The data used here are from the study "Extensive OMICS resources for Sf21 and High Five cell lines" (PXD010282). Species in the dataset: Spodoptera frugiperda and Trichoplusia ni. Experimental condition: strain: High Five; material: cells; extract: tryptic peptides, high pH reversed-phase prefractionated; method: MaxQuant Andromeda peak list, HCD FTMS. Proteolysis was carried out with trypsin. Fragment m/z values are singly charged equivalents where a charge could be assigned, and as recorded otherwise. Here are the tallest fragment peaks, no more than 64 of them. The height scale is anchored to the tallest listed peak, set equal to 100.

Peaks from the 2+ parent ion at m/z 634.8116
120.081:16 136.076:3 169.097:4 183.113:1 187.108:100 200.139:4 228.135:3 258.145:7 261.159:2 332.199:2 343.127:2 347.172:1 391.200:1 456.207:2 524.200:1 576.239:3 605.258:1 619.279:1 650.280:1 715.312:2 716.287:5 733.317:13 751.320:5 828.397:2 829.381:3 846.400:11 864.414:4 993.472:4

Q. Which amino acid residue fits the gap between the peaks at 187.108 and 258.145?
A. Difference 71.037, in line with alanine (A) (residue mass 71.037).

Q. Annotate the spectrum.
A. y2 187.108, y3 258.145, b2 228.135, b3 391.200, b6 650.280, b7 751.320, b8 864.414, y2-18 169.097, b5-17 576.239, b7-18 733.317, b8-18 846.400, b9-18 993.472, a2 200.139, int(IF) 261.159, int(IFA) 332.199, F immonium 120.081, Y immonium 136.076

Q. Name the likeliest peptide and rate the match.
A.
* QVYDSGTIFAPA (prob. 99%)

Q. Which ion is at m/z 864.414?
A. That peak, m/z 864.414, is b8: the first 8 residues (QVYDSGTI), charge 1+.

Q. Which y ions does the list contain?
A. y2 and y3.

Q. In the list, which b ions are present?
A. b2, b3, b6, b7 and b8.

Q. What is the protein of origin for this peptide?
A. 60S acidic ribosomal protein P0 (LOC118262435, Q8WQJ2, Spodoptera frugiperda), residues 191 to 202 (other genes whose proteins hold it: 1).